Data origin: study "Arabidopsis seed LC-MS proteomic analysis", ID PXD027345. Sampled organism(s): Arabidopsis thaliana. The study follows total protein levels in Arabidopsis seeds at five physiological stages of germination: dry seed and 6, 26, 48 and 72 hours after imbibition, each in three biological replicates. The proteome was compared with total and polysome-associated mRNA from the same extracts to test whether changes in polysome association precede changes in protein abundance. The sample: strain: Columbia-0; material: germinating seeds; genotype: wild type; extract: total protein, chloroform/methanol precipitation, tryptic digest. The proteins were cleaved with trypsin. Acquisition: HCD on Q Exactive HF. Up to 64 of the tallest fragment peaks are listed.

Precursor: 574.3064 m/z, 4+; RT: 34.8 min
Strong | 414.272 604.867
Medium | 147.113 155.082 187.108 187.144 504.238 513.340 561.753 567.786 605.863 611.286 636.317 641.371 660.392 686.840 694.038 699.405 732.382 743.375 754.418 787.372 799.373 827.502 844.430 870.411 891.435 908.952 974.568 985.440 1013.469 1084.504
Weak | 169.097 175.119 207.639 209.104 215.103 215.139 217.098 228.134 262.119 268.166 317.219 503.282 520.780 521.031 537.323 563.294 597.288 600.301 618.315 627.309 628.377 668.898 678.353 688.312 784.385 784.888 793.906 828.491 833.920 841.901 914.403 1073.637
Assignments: y_1 147.113, internal-PG 155.082, a_2 187.108, y_4^2 207.639, internal-AH 209.104, b_2 215.103, internal-PGL 268.166, y_3 317.219, y_4 414.272, y_14^3 503.282, y_5 513.340, y_18^4 520.780, y_18^4 iso1 521.031, y_10^2 537.323, b_10^2 611.286, y_12^2 641.371, y_18^3 694.038, y_7 699.405, y_19^3 732.382, y_14^2 754.418, b_6 787.372, y_8 827.502, b_14^2 833.920, b_15^2 891.435, y_9 974.568, b_8 1013.469, y_10 1073.637, b_9 1084.504
ID: VDWRETPEAHVFKADVPGLK, 0.99
Elemental formula: C105H160N28O30
Calculated mass: 2293.1855 Da
Mass error: +4.8 ppm
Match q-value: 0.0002
Observed mass: 2293.196 Da
Order taken from the database: W3-T6, P7-E8, G18-L19